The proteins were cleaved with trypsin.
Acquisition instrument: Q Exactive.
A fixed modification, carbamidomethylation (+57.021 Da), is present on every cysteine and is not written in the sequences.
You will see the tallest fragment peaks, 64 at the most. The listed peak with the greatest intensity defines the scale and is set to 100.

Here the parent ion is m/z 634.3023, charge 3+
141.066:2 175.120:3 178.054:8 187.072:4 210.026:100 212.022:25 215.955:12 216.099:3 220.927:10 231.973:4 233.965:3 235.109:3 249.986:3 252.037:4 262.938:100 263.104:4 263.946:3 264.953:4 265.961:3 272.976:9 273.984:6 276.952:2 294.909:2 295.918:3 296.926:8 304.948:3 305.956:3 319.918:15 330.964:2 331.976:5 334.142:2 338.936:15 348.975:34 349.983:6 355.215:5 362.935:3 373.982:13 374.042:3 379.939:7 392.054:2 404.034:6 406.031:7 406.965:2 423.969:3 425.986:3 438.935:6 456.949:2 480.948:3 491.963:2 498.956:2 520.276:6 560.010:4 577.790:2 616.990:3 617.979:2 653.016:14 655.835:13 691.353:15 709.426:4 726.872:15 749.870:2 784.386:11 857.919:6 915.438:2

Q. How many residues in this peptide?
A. 17 residues.

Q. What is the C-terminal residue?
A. Arginine [R].

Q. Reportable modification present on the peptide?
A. None.

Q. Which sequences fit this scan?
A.
* ADFDAAGVDQSDHQIRR | secure

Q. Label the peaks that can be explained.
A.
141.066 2 ?
175.120 3 y1
178.054 8 ?
187.072 4 b2
210.026 100 ?
212.022 25 ?
215.955 12 ?
216.099 3 ?
220.927 10 ?
231.973 4 ?
233.965 3 ?
235.109 3 ?
249.986 3 ?
252.037 4 ?
262.938 100 ?
263.104 4 ?
263.946 3 ?
264.953 4 ?
265.961 3 ?
272.976 9 ?
273.984 6 ?
276.952 2 ?
294.909 2 ?
295.918 3 ?
296.926 8 ?
304.948 3 ?
305.956 3 ?
319.918 15 ?
330.964 2 ?
331.976 5 ?
334.142 2 b3
338.936 15 ?
348.975 34 ?
349.983 6 ?
355.215 5 y5^2+
362.935 3 ?
373.982 13 ?
374.042 3 ?
379.939 7 ?
392.054 2 ?
404.034 6 ?
406.031 7 ?
406.965 2 ?
423.969 3 ?
425.986 3 ?
438.935 6 ?
456.949 2 ?
480.948 3 ?
491.963 2 ?
498.956 2 ?
520.276 6 y8^2+
560.010 4 ?
577.790 2 y9^2+
616.990 3 ?
617.979 2 ?
653.016 14 ?
655.835 13 y11^2+
691.353 15 y12^2+
709.426 4 y5
726.872 15 y13^2+
749.870 2 ?
784.386 11 y14^2+
857.919 6 y15^2+
915.438 2 y16^2+

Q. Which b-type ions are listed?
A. b2 and b3.

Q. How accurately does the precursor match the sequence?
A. With a calculated m/z of 634.3014, the error comes to +1.4 ppm.

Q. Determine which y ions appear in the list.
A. y1, y5, y8, y9, y11, y12, y13, y14, y15 and y16.

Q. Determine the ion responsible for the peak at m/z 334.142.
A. The peak at m/z 334.142 comes from b3, that is, the first 3 residues (ADF), charge 1+.